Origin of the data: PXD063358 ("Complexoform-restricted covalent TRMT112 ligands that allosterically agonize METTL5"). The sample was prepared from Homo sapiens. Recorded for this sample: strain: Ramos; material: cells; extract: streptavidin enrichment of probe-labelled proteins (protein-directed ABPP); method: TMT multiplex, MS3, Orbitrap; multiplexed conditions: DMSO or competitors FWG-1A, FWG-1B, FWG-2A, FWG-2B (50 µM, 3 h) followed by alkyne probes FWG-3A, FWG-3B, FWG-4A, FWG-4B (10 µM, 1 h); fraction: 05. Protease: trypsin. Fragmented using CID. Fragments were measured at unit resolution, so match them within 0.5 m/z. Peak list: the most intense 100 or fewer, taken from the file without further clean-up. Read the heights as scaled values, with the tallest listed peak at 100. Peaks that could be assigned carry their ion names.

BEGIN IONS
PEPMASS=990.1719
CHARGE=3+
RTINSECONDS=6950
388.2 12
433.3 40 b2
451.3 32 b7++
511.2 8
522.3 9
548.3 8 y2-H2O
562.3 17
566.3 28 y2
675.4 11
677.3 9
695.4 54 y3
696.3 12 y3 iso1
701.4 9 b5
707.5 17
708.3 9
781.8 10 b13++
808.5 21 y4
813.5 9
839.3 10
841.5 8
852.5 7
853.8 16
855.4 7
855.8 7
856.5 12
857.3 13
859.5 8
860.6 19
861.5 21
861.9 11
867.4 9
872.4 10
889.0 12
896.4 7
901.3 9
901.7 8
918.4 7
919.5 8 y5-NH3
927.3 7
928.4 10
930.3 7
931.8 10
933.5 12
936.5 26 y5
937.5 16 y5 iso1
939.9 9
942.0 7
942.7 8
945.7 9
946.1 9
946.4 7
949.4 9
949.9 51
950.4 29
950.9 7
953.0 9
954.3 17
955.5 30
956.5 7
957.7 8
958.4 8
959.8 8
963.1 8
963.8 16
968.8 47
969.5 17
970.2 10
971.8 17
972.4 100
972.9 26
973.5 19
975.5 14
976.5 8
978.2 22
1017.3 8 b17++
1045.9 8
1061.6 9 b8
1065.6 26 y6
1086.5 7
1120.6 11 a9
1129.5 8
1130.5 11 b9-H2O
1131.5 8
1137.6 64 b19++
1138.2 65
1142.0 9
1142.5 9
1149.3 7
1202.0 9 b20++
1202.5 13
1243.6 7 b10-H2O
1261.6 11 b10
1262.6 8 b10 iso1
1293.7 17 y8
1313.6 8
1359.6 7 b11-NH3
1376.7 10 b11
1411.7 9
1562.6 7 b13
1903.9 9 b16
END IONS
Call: [+304.2071]-GAPGNSLC[+57.0215]SLDGELDIEQIEK[+304.2071]N[+0.9840] [0.98]
Modifications: a TMTpro tag on the N-terminus, carbamidomethylation on C8, a TMTpro tag on K21 and deamidation on N22
Calculated mass: 2967.4992 Da
Mass error: -1.8 ppm
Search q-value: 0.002
Source protein: Protein FAM53B (FAM53B, Q14153)
Observed mass: 2967.494 Da